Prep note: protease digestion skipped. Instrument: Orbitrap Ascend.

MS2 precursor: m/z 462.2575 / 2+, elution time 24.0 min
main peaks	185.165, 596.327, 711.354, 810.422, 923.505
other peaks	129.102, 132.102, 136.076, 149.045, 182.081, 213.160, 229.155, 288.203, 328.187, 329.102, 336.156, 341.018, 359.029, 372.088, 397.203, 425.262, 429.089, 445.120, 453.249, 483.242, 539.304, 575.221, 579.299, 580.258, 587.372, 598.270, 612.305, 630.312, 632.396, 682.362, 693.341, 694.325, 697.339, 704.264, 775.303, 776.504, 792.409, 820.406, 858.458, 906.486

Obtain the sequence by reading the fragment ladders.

Taking the precursor at m/z 462.2575 with its charge of 2+, we get a neutral mass of 922.500 Da.

y ladder, read from the C-terminal end, beginning with water plus a proton (19.018):
y1 132.102: +113.084 = L/I
y2 288.203: +156.101 = R
y3 425.262: +137.059 = H
y4 539.304: +114.042 = N
y5 596.327: +57.023 = G
y6 711.354: +115.027 = D
y7 810.422: +99.068 = V
Taking the last y ion from MH+ leaves 113.09 = L/I

b ladder as read from the N-terminus, with a proton (1.007) as the base:
b2 213.160: +212.153 = tentatively L/I + V, order unknown
b3 328.187: +115.027 = D
b? 792.409: +464.222 = a gap that this step does not resolve
Step from the final b ion to the whole peptide (MH+ - H2O): 113.09 = L/I

Sequence matched: IVDGNHRL (theoretical mass 922.498 Da). The ladders do not distinguish L from I.

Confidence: 99%
Peak annotations: 711.354 y6+, 810.422 y7+, 596.327 y5+, 185.165 a2+, 923.505 prec+, 694.325 y6-NH3+, 792.409 b7+, 213.160 b2+, 425.262 y3+, 579.299 y5-NH3+, 288.203 y2+, 539.304 y4+, 328.187 b3+, 693.341 y6-H2O+, 453.249 prec-H2O++, 397.203 y7-NH3++, 132.102 y1+